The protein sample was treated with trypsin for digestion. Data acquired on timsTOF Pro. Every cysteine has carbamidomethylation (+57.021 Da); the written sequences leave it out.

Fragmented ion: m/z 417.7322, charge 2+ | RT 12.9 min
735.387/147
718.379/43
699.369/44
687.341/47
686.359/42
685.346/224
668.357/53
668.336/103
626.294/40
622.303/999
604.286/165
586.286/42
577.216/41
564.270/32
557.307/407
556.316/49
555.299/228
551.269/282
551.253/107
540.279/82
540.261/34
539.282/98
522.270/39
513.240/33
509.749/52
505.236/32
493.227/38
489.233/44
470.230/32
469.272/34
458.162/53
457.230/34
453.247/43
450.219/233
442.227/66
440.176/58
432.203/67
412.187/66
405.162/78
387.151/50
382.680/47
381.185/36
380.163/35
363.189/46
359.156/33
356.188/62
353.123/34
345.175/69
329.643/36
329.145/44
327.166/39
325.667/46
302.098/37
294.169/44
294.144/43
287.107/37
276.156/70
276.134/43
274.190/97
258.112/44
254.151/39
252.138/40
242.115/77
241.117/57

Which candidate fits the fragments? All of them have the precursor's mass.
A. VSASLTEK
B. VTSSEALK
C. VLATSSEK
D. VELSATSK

C; VLATSSEK. Counting the matched b and y ions gives 3 for A, 1 for B, 7 for C and 1 for D.

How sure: 99%
Ion assignments: y6 622.303; y5 551.269; y4 450.219; y6-H2O 604.286; y7 735.387; int(TSSE) 405.162; y2 276.156; y3-H2O 345.175; y4-H2O 432.203; y3 363.189; y5++ 276.134